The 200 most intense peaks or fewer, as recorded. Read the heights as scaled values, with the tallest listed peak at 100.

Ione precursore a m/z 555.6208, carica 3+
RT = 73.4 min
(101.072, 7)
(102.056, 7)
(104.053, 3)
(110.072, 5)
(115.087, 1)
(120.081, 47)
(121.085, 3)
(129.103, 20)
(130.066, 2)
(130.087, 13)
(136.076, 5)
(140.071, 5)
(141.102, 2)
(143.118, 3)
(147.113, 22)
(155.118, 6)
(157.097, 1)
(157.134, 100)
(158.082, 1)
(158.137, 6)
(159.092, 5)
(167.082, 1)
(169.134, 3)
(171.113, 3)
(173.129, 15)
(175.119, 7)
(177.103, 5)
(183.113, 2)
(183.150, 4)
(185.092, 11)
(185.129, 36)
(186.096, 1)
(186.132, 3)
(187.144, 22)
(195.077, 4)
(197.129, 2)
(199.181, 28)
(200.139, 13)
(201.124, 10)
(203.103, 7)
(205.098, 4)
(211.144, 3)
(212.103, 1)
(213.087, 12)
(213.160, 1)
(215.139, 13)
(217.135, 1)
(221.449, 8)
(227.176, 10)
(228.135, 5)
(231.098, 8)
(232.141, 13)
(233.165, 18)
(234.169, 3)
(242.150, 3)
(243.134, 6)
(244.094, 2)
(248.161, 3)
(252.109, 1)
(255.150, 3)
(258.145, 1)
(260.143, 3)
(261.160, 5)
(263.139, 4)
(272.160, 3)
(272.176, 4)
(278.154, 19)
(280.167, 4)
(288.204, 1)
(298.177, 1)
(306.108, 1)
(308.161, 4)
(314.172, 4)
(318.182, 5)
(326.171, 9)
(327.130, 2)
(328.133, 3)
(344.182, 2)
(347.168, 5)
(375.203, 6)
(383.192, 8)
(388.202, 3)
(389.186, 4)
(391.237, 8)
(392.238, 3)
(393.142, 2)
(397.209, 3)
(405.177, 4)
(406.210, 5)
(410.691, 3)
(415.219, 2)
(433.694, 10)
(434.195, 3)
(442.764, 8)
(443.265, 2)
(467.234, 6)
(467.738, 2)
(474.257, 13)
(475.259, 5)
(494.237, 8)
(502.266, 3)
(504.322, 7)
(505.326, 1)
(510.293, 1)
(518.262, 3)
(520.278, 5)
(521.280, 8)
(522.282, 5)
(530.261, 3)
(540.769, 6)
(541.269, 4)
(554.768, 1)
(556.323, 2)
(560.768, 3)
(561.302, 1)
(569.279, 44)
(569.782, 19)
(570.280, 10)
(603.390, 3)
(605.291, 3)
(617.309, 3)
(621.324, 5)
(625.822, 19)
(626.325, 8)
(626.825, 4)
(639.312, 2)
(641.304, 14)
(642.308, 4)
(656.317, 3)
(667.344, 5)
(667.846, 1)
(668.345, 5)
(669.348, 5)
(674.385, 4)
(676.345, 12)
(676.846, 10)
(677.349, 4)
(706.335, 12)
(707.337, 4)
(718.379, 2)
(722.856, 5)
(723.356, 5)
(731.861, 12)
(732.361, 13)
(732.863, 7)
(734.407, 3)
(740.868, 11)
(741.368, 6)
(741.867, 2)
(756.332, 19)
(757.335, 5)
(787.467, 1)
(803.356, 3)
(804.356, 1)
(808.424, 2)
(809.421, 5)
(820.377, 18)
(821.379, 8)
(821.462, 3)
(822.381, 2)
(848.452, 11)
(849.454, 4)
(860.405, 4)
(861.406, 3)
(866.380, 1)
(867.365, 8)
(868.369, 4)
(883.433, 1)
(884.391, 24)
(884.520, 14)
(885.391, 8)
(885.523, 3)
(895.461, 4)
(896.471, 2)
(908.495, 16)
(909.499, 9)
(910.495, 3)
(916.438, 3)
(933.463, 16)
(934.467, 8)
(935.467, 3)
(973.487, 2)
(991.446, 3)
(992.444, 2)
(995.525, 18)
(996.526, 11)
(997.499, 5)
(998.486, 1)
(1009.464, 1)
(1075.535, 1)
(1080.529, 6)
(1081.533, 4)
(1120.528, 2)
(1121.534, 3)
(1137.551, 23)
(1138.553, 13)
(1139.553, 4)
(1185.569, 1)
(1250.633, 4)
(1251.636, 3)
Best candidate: ALETLGFLNHYQMK
Probability correct: 0.99
Other possibilities: -
Mods: none
Chemical formula: C76H117N19O21S
Monoisotopic mass: 1663.8392 Da
Error: +0.8 ppm
Backbone bonds with an ion: 12 of 13
Organism: Homo sapiens
Measured neutral mass: 1663.841 Da
Stretches of unproven order: A1-L2
Peaks accounted for: Imm-Q 101.072, Imm-E 102.056, Imm-M 104.053, Imm-H 110.072, Imm-F 120.081, Imm-F 13C 121.085, y1-H2O 129.103, y1-NH3 130.087, Imm-Y 136.076, internal LG-CO 143.118, y1 147.113, a2 157.134, a2 13C 158.137, internal LG 171.113, internal GF-CO 177.103, b2 185.129, b2 13C 186.132, internal TL-CO 187.144, internal TL-H2O 197.129, internal LN-CO 200.139, internal ET-CO 203.103, internal GF 205.098, internal ET-H2O 213.087, internal TL 215.139, internal LN 228.135, internal ET 231.098, internal FL-CO 233.165, internal FL-CO 13C 234.169, internal LE 243.134, internal NH 252.109, y2-H2O 260.143, internal FL 261.160, internal TLG 272.160, y2 278.154, b3 314.172, internal LGF 318.182, internal LET-H2O 326.171, internal LET 344.182, internal FLN 375.203, y3-H2O 388.202, y3-NH3 389.186, b4-H2O 397.209, y3 406.210, y6 2+ 410.691, b4 415.219, y7 2+ 467.234, y7 2+ 13C 467.738, b5-H2O 510.293, y8 2+ 540.769, y8 2+ 13C 541.269, y9-NH3 2+ 560.768, y4 569.279, y4 13C 570.280, y10-NH3 2+ 617.309, b11-H2O 2+ 621.324, y10 2+ 625.822, y10 2+ 13C 626.325, y10 2+ 13C2 626.825, y11-H2O 2+ 667.344, y11-H2O 2+ 13C 667.846, y11 2+ 676.345, y11 2+ 13C 676.846, y11 2+ 13C2 677.349, y5 706.335, y5 13C 707.337, y12-H2O 2+ 731.861, y12-NH3 2+ 732.361, y12-NH3 2+ 13C 732.863, y12 2+ 740.868, y12 2+ 13C 741.368, y12 2+ 13C2 741.867, y6-NH3 803.356, y6-NH3 13C 804.356, y6 820.377, y6 13C 821.379, y6 13C2 822.381, y7-NH3 916.438, y7 933.463, y7 13C 934.467, y7 13C2 935.467, y8 1080.529, y8 13C 1081.533, y9-NH3 1120.528, y9-NH3 13C 1121.534, y9 1137.551, y9 13C 1138.553, y9 13C2 1139.553, y10 1250.633, y10 13C 1251.636

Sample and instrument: Sample: Homo sapiens. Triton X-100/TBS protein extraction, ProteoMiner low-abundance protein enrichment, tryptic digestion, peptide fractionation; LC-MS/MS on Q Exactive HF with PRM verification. Sample conditions: material: kidney tissue; method: LC-MS/MS, Q Exactive HF. Ion dissociation was performed by HCD.